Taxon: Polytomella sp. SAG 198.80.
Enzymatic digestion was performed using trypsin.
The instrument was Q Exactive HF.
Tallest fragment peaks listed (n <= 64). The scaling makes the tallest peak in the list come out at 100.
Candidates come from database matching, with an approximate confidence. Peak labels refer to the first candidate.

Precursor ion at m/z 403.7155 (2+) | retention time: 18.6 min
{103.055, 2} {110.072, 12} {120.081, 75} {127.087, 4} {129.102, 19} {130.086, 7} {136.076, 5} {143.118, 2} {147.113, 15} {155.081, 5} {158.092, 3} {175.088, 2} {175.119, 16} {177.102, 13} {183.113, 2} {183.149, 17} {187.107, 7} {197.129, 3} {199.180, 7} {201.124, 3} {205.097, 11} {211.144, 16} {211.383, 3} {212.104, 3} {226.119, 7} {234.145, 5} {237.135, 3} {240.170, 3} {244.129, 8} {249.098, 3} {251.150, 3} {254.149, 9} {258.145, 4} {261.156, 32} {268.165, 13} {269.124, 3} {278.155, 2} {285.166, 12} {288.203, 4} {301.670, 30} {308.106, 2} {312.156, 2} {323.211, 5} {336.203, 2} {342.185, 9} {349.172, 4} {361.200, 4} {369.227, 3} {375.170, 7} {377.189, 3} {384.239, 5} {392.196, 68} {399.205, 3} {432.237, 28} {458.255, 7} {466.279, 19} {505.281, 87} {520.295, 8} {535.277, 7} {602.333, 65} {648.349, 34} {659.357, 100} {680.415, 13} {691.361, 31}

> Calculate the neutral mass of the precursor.
M = (m/z − 1.00728) × 2 = 805.416 Da.

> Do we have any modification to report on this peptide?
No modifications to list.

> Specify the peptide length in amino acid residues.
7 residues in total.

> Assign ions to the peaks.
y1 +K	147.113
y2 +N	261.156
y3 +M	392.196
y4 +L	505.281
y5 +P	602.333
y5 2+	301.670
y6 +G	659.357
b2 +FG	205.097
y1-H2O	129.102
y1-NH3	130.086
y2-NH3	244.129
y3-NH3	375.170
a2	177.102
GP-CO internal	127.087
GP internal	155.081
PL-CO internal	183.149
PL internal	211.144
GPL internal	268.165
PLM internal	342.185
GPLM internal	399.205
imm. F	120.081

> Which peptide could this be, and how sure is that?
FGPLMNK
Assignment confidence: confident, 99%
Competing matches: none found